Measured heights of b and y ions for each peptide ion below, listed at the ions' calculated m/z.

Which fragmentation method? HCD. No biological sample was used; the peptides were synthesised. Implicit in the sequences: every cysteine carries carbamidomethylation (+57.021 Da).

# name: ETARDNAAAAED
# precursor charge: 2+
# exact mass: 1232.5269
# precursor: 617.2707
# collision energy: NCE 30
Ion m/z	Int.	assignment
134.0448	16	y1+
263.0874	38	y2+
334.1245	19	y3+
379.6750	22	b7++
405.1616	7	y4+
415.1936	42	b8++
450.7121	54	b9++
486.2307	9	b10++
758.3428	26	b7+
829.3799	67	b8+
900.4170	92	b9+
971.4541	100	b10+

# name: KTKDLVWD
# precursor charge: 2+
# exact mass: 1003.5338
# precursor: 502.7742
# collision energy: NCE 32
Ion m/z	Int.	assignment
134.0448	13	y1+
230.1499	6	b2+
320.1241	53	y2+
343.2158	4	b6++
358.2449	7	b3+
436.2554	16	b7++
473.2718	6	b4+
586.3559	19	b5+
685.4243	100	b6+
775.3985	6	y6+
871.5036	5	b7+
876.4462	9	y7+

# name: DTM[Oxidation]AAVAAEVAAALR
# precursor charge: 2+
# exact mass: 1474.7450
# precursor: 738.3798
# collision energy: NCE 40
Ion m/z	Int.	assignment
175.1190	42	y1+
217.0819	8	b2+
288.2030	8	y2+
359.2401	11	y3+
364.1173	61	b3+
430.2773	15	y4+
435.1544	45	b4+
501.3144	16	y5+
506.1915	24	b5+
600.3828	30	y6+
605.2599	3	b6+
676.2971	2	b7+
729.4254	19	y7+
800.4625	45	y8+
871.4996	100	y9+
970.5680	67	y10+
1041.6051	37	y11+
1112.6422	25	y12+

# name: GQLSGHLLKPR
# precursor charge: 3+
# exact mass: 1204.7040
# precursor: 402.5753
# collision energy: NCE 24
Ion m/z	Int.	assignment
175.1190	2	y1+
186.0873	30	b2+
272.1717	6	y2+
299.1714	3	b3+
313.7210	1	y5++
382.2505	9	y6++
400.2667	6	y3+
410.7612	14	y7++
454.2773	62	y8++
510.8193	100	y9++
513.3508	12	y4+
626.4348	9	y5+
820.5152	1	y7+

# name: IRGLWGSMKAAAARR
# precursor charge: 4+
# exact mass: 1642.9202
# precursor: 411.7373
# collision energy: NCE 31
Ion m/z	Int.	assignment
175.1190	27	y1+
248.4927	2	y7+++
270.1924	5	b2+
272.6693	7	y5++
292.1729	6	y8+++
308.1879	49	y6++
313.6923	8	b5++
321.1835	14	y9+++
327.2139	11	b3+
331.2201	1	y2+
340.1907	13	y10+++
342.2030	6	b6++
372.2354	78	y7++
385.7190	2	b7++
402.2171	3	y11+++
437.7556	45	y8++
440.2980	56	b4+
458.9189	1	y13+++
473.2943	9	y4+
481.2716	43	y9++
490.6101	2	b14+++
509.7824	100	y10++
510.9527	3	y14+++
544.3314	4	y5+
586.3239	2	b11++
602.8220	7	y11++
615.3685	7	y6+
626.3773	7	b5+
683.3987	15	b6+
743.4635	2	y7+
770.4308	8	b7+
901.4713	3	b8+

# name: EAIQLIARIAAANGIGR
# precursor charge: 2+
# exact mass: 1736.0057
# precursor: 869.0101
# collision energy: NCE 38
Ion m/z	Int.	assignment
175.1190	100	y1+
201.0870	99	b2+
232.1404	22	y2+
314.1711	49	b3+
345.2245	6	y3+
402.2459	22	y4+
442.2296	67	b4+
499.7963	3	y10++
516.2889	19	y5+
535.3149	12	y11++
540.3322	3	b10++
555.3137	48	b5+
587.3260	16	y6+
591.8569	20	y12++
611.3693	5	b12++
648.3989	17	y13++
658.3631	33	y7+
668.3978	13	b6+
696.9016	5	b14++
712.4282	15	y14++
729.4002	71	y8+
768.9703	6	y15++
804.4888	58	y16++
842.4843	74	y9+
895.5359	27	b8+
1008.6201	6	b9+
1069.6226	6	y11+
1079.6571	13	b10+
1150.6942	12	b11+
1221.7313	15	b12+
1335.7743	13	b13+
1392.7958	26	b14+
1505.8799	5	b15+
1562.9012	14	b16+

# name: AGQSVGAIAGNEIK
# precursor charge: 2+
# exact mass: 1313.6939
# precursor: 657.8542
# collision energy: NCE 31
Ion m/z	Int.	assignment
129.0659	8	b2+
147.1128	3	y1+
257.1244	17	b3+
260.1969	5	y2+
344.1565	13	b4+
389.2395	3	y3+
443.2249	4	b5+
503.2824	3	y4+
560.3038	19	y5+
571.2834	2	b7+
631.3409	32	y6+
684.3675	1	b8+
744.4250	21	y7+
815.4622	14	y8+
872.4836	100	y9+
971.5520	22	y10+
1058.5841	27	y11+

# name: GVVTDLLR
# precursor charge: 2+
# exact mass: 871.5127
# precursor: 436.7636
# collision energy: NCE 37
Ion m/z	Int.	assignment
157.0972	29	b2+
175.1190	42	y1+
256.1656	3	b3+
288.2030	7	y2+
401.2871	69	y3+
516.3140	44	y4+
617.3617	100	y5+
698.4083	7	b7+
716.4301	73	y6+